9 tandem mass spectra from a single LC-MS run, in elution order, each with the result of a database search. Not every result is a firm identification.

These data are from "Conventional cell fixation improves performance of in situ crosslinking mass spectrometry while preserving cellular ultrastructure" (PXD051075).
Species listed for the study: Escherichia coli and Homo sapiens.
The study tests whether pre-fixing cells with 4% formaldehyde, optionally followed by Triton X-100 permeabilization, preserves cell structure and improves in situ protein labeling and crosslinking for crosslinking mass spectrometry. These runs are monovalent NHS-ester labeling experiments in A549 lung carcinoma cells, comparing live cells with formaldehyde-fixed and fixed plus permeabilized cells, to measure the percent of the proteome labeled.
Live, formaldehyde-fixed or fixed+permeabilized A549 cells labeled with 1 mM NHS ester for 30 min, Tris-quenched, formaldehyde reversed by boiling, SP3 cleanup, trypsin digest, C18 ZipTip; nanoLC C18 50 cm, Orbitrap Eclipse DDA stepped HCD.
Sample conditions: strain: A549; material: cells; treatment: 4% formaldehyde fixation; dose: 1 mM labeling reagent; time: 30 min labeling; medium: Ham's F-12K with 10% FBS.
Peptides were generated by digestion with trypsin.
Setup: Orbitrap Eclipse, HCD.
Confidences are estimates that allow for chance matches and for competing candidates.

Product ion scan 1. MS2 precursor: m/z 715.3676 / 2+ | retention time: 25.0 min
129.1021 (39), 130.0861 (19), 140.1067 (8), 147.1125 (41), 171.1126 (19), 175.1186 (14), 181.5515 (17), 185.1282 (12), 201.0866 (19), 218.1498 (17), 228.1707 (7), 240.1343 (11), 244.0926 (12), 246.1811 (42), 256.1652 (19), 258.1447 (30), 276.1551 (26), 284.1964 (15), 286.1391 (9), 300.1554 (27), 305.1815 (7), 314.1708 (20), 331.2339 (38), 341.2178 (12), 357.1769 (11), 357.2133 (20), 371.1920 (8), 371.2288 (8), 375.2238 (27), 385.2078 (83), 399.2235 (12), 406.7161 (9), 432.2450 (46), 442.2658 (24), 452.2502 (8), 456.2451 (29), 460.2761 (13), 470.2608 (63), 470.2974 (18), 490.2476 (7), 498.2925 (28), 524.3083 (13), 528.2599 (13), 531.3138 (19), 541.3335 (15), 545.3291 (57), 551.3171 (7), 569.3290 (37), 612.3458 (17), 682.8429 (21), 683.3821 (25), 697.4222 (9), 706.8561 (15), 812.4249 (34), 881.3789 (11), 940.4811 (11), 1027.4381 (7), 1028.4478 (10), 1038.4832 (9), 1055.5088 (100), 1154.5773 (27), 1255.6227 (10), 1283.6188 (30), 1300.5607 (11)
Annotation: 129.1021 -> y1-H2O; 130.0861 -> y1-NH3; 147.1125 -> y1; 258.1447 -> y2-H2O; 276.1551 -> y2; 357.2133 -> y3-H2O; 375.2238 -> y3; 385.2078 -> int. AK(prop)E; 406.7161 -> b7++; 456.2451 -> int. AK(prop)EA; 490.2476 -> y4; 528.2599 -> b9++; 612.3458 -> b5; 683.3821 -> b6; 706.8561 -> precursor-NH3++; 812.4249 -> b7; 940.4811 -> b8; 1038.4832 -> b9-NH3; 1055.5088 -> b9; 1154.5773 -> b10; 1255.6227 -> y11-H2O; 1283.6188 -> b11
Call: RAK(prop)EAAEQDVEK
Conf.: very likely, 85%
Formula: C59H100N18O23 | Theoretical neutral mass: 1428.7209 Da | Error: -0.2 ppm | Source protein: Large ribosomal subunit protein eL13 (RPL13, P26373) | Residues: 198-209

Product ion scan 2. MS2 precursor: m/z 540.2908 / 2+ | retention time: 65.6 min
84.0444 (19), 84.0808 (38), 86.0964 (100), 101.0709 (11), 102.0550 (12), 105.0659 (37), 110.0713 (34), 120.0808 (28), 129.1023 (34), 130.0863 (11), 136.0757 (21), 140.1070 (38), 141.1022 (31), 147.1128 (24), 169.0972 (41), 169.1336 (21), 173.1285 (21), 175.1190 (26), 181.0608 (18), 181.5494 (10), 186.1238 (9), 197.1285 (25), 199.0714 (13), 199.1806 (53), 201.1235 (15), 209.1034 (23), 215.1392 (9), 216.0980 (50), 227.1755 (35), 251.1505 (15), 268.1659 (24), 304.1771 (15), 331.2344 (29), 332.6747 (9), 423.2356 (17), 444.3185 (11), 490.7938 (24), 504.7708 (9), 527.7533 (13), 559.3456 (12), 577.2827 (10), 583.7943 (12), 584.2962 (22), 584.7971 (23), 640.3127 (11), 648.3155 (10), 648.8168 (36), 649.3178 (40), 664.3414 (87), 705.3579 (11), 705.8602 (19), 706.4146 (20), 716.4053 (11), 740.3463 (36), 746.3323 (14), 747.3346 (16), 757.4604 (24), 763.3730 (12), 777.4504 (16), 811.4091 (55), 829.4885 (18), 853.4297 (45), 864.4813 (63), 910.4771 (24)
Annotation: 84.0444 -> immonium Q-NH3; 84.0808 -> immonium K-NH3; 86.0964 -> immonium L/I; 101.0709 -> immonium Q; 120.0808 -> immonium F; 129.1023 -> y1-H2O; 130.0863 -> y1-NH3; 147.1128 -> y1; 199.0714 -> b2-NH3; 216.0980 -> b2; 331.2344 -> y2; 444.3185 -> y3; 559.3456 -> y4; 706.4146 -> y5; 777.4504 -> y6; 864.4813 -> y7
Call: SQSAFDLK(prop)K
Conf.: very likely, 90%
Formula: C48H78N12O16 | Theoretical neutral mass: 1078.5659 Da | Error: +1.1 ppm | Source protein: Structural maintenance of chromosomes protein 2 (SMC2, O95347) | Residues: 313-321

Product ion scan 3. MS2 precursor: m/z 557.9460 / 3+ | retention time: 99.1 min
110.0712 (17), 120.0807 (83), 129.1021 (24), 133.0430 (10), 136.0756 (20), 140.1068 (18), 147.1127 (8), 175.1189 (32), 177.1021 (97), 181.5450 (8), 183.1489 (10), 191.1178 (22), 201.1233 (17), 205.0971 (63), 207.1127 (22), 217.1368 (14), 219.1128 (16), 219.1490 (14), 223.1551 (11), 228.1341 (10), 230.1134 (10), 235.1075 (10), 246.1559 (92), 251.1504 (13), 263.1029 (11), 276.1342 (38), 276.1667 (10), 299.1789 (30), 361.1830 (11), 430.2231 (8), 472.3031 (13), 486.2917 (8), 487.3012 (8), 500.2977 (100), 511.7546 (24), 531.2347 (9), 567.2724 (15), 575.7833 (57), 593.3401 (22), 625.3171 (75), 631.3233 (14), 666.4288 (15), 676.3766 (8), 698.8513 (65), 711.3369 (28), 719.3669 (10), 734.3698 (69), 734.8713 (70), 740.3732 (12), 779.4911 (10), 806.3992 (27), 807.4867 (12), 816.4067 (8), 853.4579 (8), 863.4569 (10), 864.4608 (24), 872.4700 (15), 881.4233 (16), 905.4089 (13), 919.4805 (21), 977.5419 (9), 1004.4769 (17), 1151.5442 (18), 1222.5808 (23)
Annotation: 120.0807 -> immonium F; 136.0756 -> immonium Y; 175.1189 -> y1; 177.1021 -> a2; 191.1178 -> int. FA-CO; 205.0971 -> b2; 219.1128 -> int. FA; 228.1341 -> int. VQ; 246.1559 -> y2; 276.1342 -> b3; 361.1830 -> y3; 430.2231 -> y7++; 511.7546 -> y8++; 567.2724 -> y9-NH3++; 575.7833 -> y9++; 625.3171 -> y10++; 698.8513 -> y11++; 734.3698 -> y12++; 734.8713 -> y12++ M+1
Call: GFAFVQYVNERN(deam)AR
Conf.: near certain, 98%
Formula: C75H110N22O22 | Theoretical neutral mass: 1670.8165 Da | Error: -0.2 ppm | Source protein: Heterogeneous nuclear ribonucleoproteins C1/C2 (HNRNPC, P07910) | Residues: 51-64

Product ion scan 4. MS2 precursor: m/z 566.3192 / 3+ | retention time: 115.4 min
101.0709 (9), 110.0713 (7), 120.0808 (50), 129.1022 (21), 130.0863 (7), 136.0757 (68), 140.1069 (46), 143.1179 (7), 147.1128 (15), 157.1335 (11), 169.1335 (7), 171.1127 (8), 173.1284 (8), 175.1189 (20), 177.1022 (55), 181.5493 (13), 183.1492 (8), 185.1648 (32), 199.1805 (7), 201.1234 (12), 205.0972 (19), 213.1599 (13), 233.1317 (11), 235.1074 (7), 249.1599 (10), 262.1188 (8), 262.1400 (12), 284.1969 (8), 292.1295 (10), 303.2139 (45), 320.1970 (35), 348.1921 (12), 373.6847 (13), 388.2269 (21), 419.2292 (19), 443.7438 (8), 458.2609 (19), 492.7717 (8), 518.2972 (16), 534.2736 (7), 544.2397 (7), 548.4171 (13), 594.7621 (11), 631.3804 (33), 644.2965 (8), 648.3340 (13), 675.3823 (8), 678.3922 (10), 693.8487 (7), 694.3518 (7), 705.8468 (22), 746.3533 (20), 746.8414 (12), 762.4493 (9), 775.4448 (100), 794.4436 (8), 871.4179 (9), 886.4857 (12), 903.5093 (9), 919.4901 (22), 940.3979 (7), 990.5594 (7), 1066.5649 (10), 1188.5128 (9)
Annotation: 101.0709 -> immonium Q; 120.0808 -> immonium F; 136.0757 -> immonium Y; 143.1179 -> int. AV-CO; 157.1335 -> a1; 171.1127 -> int. AV; 175.1189 -> y1; 185.1648 -> int. VL-CO; 213.1599 -> int. VL; 235.1074 -> int. YA; 284.1969 -> int. AVL; 292.1295 -> int. YQ; 303.2139 -> y2; 320.1970 -> a2; 348.1921 -> b2; 388.2269 -> y6++; 419.2292 -> b3; 443.7438 -> y7-NH3++; 518.2972 -> b4; 631.3804 -> b5; 675.3823 -> y11++; 678.3922 -> y5; 775.4448 -> y6; 794.4436 -> b6; 886.4857 -> y7-NH3; 903.5093 -> y7; 1066.5649 -> y8
Call: K(prop)YAVLYQPLFDKR
Conf.: likely, 75%

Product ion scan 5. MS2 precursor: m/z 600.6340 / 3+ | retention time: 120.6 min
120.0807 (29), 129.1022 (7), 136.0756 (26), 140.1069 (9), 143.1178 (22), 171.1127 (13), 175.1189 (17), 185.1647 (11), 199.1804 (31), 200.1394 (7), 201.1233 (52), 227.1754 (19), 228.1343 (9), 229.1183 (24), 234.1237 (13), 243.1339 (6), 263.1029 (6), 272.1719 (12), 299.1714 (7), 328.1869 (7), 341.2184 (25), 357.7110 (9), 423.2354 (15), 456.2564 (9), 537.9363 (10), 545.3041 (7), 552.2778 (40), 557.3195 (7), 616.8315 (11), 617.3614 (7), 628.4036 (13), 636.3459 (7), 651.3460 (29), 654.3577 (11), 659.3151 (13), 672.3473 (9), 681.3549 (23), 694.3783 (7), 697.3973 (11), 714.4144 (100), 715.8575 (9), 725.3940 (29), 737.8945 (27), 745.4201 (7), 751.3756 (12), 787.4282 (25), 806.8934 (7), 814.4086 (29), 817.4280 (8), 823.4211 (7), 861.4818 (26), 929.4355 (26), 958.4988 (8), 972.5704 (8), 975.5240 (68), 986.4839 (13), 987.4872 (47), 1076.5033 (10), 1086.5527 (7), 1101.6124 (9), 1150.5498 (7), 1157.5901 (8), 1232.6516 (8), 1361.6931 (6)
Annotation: none
Call: unassigned

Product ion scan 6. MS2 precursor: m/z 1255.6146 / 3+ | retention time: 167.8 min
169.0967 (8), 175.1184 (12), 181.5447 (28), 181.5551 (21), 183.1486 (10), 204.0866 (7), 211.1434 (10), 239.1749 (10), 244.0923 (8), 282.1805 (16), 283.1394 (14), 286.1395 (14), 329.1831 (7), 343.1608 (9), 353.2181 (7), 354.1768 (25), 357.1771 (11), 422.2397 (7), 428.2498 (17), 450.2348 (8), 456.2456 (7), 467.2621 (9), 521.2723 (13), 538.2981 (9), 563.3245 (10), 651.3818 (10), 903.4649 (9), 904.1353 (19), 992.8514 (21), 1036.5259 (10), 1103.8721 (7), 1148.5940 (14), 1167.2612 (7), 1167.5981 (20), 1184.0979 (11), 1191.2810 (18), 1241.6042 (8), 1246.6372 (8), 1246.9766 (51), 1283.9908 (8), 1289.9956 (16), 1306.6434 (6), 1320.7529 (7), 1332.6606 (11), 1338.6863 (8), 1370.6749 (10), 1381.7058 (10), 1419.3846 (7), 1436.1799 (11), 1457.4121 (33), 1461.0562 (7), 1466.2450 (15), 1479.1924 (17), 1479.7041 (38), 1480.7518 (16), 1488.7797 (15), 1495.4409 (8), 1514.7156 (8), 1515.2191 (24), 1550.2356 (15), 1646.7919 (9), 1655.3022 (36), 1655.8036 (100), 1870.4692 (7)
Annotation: 175.1184 -> y1; 286.1395 -> b3; 343.1608 -> b4; 428.2498 -> a5; 456.2456 -> b5; 563.3245 -> y4; 1184.0979 -> y19++; 1241.6042 -> y20++; 1479.1924 -> y24++; 1479.7041 -> y24++ M+1; 1514.7156 -> y25++; 1515.2191 -> y25++ M+1; 1550.2356 -> y26++; 1646.7919 -> y28-NH3++; 1655.3022 -> y28++; 1655.8036 -> y28++ M+1
Call: VADGLPLAASMQEDEQSGRDLQQYQSQAK(cam)QLFR
Conf.: long shot, 25%

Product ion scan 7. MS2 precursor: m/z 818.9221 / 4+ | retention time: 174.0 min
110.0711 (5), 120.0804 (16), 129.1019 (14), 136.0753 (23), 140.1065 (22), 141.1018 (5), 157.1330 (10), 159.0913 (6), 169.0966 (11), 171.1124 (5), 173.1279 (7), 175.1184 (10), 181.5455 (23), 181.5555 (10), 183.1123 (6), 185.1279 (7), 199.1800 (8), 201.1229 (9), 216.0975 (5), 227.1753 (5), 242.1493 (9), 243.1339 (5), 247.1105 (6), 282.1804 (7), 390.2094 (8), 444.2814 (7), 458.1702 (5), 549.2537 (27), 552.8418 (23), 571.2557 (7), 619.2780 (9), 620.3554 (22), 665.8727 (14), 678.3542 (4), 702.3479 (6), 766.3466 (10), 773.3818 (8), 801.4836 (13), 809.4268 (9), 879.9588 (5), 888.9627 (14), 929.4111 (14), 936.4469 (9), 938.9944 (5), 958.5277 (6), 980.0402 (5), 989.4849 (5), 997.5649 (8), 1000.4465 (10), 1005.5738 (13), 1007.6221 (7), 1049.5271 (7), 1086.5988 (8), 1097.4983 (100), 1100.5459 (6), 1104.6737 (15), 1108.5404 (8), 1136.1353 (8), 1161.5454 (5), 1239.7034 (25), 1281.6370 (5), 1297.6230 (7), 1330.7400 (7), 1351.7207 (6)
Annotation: 120.0804 -> immonium F; 136.0753 -> immonium Y; 175.1184 -> y1; 390.2094 -> y3; 549.2537 -> y9++; 619.2780 -> y5; 702.3479 -> b6; 766.3466 -> y6; 773.3818 -> b7; 929.4111 -> y7; 936.4469 -> b8; 938.9944 -> b17++; 1000.4465 -> y8; 1049.5271 -> b9; 1097.4983 -> y9; 1297.6230 -> y11
Call: MKEIAEAYLGK(cam)TVTNAVVTVPAYFNDSQR
Conf.: long shot, 35%

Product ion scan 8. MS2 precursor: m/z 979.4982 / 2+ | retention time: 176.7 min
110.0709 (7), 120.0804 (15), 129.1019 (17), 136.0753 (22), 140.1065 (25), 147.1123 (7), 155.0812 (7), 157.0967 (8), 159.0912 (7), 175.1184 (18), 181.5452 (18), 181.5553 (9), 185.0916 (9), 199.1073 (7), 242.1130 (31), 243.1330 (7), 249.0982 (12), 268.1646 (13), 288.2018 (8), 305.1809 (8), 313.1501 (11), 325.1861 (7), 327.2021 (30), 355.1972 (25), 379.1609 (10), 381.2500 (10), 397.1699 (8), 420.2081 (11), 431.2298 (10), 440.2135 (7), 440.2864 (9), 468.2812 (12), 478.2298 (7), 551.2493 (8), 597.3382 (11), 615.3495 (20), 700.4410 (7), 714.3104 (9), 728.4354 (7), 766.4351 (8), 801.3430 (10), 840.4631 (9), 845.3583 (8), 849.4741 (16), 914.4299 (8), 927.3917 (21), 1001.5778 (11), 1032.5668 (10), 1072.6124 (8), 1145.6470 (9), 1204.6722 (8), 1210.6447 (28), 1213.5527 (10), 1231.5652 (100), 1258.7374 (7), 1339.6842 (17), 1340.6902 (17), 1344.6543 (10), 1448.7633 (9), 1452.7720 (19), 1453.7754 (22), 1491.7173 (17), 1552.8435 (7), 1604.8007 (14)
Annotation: 120.0804 -> immonium F; 136.0753 -> immonium Y; 175.1184 -> y1; 288.2018 -> y2; 840.4631 -> y6; 1210.6447 -> y9; 1339.6842 -> y10; 1340.6902 -> y10 M+1; 1452.7720 -> y11; 1453.7754 -> y11 M+1
Call: ADGYVLEGK(prop)ELEFYLR
Conf.: toss-up, 40%

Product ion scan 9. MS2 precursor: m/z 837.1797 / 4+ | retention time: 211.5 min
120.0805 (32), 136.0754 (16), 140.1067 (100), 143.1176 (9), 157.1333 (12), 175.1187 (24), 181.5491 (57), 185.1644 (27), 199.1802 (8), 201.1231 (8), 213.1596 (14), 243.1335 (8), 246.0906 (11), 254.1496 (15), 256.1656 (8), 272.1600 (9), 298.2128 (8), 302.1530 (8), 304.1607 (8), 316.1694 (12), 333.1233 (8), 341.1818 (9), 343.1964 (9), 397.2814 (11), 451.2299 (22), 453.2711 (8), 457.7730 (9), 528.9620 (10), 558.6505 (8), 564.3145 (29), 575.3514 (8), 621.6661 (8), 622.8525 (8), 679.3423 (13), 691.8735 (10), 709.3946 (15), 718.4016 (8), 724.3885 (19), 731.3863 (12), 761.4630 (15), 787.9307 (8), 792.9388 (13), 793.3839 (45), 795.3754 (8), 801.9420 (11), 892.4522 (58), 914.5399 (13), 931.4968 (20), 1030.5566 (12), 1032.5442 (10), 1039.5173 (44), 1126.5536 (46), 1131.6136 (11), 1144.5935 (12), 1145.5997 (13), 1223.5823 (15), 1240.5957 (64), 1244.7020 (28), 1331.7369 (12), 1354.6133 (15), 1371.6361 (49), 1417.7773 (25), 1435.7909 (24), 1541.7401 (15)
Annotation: 120.0805 -> immonium F; 175.1187 -> y1; 185.1644 -> a2; 201.1231 -> int. IS; 213.1596 -> b2; 246.0906 -> int. MN; 254.1496 -> int. SK(prop)-H2O; 256.1656 -> int. K(prop)A; 272.1600 -> int. SK(prop); 298.2128 -> int. LK(prop); 302.1530 -> int. MGI; 304.1607 -> y2; 333.1233 -> int. MNS; 343.1964 -> int. SK(prop)A; 397.2814 -> b3; 451.2299 -> y3; 558.6505 -> b15+++; 564.3145 -> y4; 622.8525 -> b11++; 679.3423 -> y5; 761.4630 -> b6; 792.9388 -> b14-H2O++; 793.3839 -> y6; 801.9420 -> b14++; 892.4522 -> y7; 931.4968 -> b17++; 1039.5173 -> y8; 1126.5536 -> y9; 1131.6136 -> b10; 1240.5957 -> y10; 1244.7020 -> b11; 1331.7369 -> b12; 1354.6133 -> y11-NH3; 1371.6361 -> y11; 1541.7401 -> y13
Call: VLK(prop)QVHPDTGISSK(prop)AMGIMNSFVNDIFER
Conf.: very likely, 90%
Formula: C148H237N39O45S2 | Theoretical neutral mass: 3344.6897 Da | Error: -0.0 ppm